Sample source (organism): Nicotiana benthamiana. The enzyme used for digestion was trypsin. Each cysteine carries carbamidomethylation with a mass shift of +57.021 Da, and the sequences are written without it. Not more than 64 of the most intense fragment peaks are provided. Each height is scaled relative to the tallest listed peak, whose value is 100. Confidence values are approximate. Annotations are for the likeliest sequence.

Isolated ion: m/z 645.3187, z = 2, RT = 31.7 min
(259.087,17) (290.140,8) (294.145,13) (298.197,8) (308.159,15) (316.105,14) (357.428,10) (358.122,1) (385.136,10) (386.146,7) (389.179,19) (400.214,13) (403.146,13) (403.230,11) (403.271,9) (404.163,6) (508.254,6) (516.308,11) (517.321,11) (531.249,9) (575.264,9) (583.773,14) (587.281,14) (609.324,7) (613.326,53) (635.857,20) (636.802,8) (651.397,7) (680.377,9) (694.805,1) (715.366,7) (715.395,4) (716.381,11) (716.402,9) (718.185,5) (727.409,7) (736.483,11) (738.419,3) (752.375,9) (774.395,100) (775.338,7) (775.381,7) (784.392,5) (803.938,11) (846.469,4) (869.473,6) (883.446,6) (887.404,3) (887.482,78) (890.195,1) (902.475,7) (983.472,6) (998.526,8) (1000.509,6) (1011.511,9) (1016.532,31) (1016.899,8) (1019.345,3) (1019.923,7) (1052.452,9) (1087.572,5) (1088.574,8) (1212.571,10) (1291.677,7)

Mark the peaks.
385.14 (b4-H2O), 403.15 (b4), 403.23 (y3), 516.31 (y4), 636.80 (parent-NH3++), 774.40 (y6), 869.47 (y7-H2O), 887.40 (b8), 887.48 (y7), 998.53 (y8-H2O), 1016.53 (y8), 1087.57 (y9)

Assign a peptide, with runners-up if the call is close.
{"SDAEIEELLDR": 0.99}

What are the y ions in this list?
y3, y4, y6, y7, y8 and y9.